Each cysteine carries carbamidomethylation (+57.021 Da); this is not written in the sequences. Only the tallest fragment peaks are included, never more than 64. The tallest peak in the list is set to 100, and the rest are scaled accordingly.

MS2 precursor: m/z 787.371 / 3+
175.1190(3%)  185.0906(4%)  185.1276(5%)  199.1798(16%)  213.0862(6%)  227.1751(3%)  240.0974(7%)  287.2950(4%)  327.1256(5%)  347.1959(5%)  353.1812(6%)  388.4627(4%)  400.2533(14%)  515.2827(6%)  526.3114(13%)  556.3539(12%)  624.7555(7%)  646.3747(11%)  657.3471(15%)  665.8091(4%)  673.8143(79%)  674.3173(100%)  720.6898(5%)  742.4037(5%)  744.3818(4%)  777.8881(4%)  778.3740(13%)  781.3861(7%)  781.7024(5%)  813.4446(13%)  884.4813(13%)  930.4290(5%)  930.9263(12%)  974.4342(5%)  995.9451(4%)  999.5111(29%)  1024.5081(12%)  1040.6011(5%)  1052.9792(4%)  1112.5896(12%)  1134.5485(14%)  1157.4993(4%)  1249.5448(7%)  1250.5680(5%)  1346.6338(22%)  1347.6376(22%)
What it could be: {"RQQIMSDDNCLDAANIDGPVK": "high"}
Elemental formula: C95H158N30O36S2
Matched intensity: 25%
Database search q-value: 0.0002
Protein match: Polypeptide N-acetylgalactosaminyltransferase (NEZAVI_LOCUS9430, A0A9P0HDS9)
Location: 521-541
Organism: Nezara viridula
Measured neutral mass: 2359.091 Da
Order not fixed by the main ion series: R1-I4, N9-C10, N15-I16, G18-K21
Peak annotations:
ion	m/z
y4	400.25
y5	515.28
b4	526.31
b10++	624.76
b5	657.35
y7	742.40
b6	744.38
parent-NH3+++	781.70
y8	813.44
y9	884.48
b8	974.43
y10	999.51
y11	1112.59

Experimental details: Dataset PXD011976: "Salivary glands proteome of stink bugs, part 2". Source organism: Nezara viridula. Recorded for this sample: material: salivary glands; sex and stage: mature female; extract: soluble protein extract, trypsin digest. Digestion was done with trypsin. The spectra were recorded on Q Exactive Plus.